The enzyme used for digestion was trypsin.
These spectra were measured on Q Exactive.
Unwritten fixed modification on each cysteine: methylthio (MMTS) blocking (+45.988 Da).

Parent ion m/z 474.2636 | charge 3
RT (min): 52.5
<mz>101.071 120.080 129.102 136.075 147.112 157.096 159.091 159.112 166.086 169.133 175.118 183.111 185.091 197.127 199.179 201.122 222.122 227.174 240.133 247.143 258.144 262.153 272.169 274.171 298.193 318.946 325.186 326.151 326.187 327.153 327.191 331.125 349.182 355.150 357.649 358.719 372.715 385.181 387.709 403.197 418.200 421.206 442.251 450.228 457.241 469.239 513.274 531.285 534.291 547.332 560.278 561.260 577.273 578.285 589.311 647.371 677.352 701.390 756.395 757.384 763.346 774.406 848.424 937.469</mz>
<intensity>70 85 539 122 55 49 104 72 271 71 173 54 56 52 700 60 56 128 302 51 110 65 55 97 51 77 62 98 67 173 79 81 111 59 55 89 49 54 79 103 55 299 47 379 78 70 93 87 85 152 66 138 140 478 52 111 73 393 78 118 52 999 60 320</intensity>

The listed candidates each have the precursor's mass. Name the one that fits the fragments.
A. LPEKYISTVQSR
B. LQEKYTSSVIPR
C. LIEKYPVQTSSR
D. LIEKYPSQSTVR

Best fit: C

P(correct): 99%
Fragment matches: 101.071: Q immonium, 136.075: Y immonium, 169.133: int(PV-CO), 175.118: y1, 197.127: int(PV), 199.179: a2, 227.174: b2, 240.133: int(EK-H2O), 258.144: int(EK), 262.153: y2, 325.186: int(PVQ), 349.182: y3, 372.715: b6++, 387.709: y7++, 403.197: int(EKY-H2O), 421.206: int(EKY), 450.228: y4, 469.239: y8++, 534.291: int(IEKY), 560.278: y5-H2O, 561.260: y5-NH3, 578.285: y5, 647.371: b5, 677.352: y6, 756.395: y7-H2O, 757.384: y7-NH3, 774.406: y7, 937.469: y8
Apparently also in the isolation window: VM[Oxidation]GLINER, charge 2, m/z 474.25; its peaks: 418.200: y3, 531.285: y4, 701.390: y6, 848.424: y7